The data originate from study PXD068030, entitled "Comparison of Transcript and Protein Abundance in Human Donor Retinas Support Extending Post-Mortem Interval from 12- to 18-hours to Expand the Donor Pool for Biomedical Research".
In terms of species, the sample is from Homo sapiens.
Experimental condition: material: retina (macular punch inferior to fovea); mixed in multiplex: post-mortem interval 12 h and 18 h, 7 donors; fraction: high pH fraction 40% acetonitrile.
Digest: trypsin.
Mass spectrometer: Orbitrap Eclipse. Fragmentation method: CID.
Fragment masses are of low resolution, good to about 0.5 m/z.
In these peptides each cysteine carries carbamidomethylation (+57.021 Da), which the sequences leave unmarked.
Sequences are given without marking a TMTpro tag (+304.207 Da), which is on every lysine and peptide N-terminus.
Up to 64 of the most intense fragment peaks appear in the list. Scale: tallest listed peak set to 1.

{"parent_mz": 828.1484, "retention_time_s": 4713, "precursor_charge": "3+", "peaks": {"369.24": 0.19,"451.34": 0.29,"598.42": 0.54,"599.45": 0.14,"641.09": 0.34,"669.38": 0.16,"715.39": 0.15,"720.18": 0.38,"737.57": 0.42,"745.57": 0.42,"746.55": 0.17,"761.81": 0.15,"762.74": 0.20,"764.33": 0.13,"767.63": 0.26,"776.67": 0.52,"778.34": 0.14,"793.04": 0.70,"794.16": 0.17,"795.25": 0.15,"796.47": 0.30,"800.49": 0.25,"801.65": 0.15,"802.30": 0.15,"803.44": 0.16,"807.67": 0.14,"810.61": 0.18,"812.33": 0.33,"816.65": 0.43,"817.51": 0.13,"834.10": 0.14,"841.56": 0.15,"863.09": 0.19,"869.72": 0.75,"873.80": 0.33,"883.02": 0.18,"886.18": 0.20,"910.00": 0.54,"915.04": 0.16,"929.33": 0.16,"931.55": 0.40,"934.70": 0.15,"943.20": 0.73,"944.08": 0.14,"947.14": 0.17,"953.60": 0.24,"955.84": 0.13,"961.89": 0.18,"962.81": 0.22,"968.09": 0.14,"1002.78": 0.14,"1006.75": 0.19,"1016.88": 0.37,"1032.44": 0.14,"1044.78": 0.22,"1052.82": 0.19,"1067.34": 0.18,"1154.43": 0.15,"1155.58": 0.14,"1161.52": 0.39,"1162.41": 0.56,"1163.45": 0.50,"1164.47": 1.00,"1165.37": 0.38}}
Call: KPGNFQGTLDAFFK
Confidence: 99%
Calculated mass: 2481.4202 Da
Intensity explained: 41%
Cleavages seen: 10 of 13
Protein: Mitochondrial glutathione transporter SLC25A40 (SLC25A40, Q8TBP6)
Position in protein: 80-93
Organism: Homo sapiens
Neutral mass: 2481.423 Da
Order not fixed by the main ion series: P2-G3, N4-Q6
Fragment annotation: 869.72 -> b11++ | 943.20 -> b12++ | 598.42 -> y2 | 776.67 -> b9++ | 816.65 -> y4 or b2-H2O | 745.57 -> y3 | 737.57 -> b1 | 931.55 -> y5 | 720.18 -> b8++ | 1016.88 -> b13++ | 641.09 -> b6++ | 873.80 -> y13++ | 796.47 -> y11++ | 451.34 -> y1 | 767.63 -> b9-H2O++ | 1044.78 -> y6 | 746.55 -> y3 M+1 | 669.38 -> b7++ | 599.45 -> y2 M+1 | 834.10 -> b10++